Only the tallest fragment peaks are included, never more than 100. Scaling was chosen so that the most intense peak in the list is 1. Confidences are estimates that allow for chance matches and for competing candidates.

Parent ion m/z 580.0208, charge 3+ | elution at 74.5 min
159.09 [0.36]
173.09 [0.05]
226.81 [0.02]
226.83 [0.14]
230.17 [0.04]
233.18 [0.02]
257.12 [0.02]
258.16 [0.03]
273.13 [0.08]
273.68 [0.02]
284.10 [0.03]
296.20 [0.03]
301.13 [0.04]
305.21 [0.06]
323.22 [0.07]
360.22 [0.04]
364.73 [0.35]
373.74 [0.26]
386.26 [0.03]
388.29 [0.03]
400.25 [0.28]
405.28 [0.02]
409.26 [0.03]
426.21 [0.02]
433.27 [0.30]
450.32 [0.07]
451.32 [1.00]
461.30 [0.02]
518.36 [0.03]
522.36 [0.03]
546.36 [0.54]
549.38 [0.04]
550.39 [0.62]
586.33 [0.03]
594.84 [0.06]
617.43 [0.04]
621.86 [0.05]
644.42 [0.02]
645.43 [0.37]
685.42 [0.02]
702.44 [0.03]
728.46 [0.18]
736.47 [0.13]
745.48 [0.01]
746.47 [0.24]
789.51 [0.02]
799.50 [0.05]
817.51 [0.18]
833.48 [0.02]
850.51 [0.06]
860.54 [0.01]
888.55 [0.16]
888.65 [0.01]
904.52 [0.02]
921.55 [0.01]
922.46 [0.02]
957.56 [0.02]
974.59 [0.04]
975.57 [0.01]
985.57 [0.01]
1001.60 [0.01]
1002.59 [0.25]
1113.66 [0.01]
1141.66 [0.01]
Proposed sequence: [+304.2071]-QLVTAANWVK[+304.2071], 0.99
Mods: a TMTpro tag on the N-terminus and a TMTpro tag on K10; Molecular formula: C68[13C]14H134N16[15N]4O20; Theoretical neutral mass: 1737.0434 Da; Explained intensity: 73%
Assignments: 451.32 y_1 | 550.39 y_2 | 736.47 y_3 | 850.51 y_4 | 921.55 y_5 | 433.27 b_1 | 546.36 b_2 | 645.43 b_3 | 746.47 b_4 | 817.51 b_5 | 888.55 b_6 | 1002.59 b_7 | 360.22 y_3-NH3++ | 833.48 y_4-NH3 | 904.52 y_5-NH3 | 975.57 y_6-NH3 | 728.46 b_4-H2O | 799.50 b_5-H2O | 985.57 b_7-NH3 | 405.28 a_1 | 518.36 a_2 | 617.43 a_3 | 789.51 a_5 | 974.59 a_7 | 173.09 int(TA) | 257.12 int(AAN) | 273.13 int(NW-CO) | 301.13 int(NW) | 159.09 imm. W | 305.21 whole tag

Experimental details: Proteins were subjected to digestion with trypsin. The data come from Orbitrap Fusion Lumos.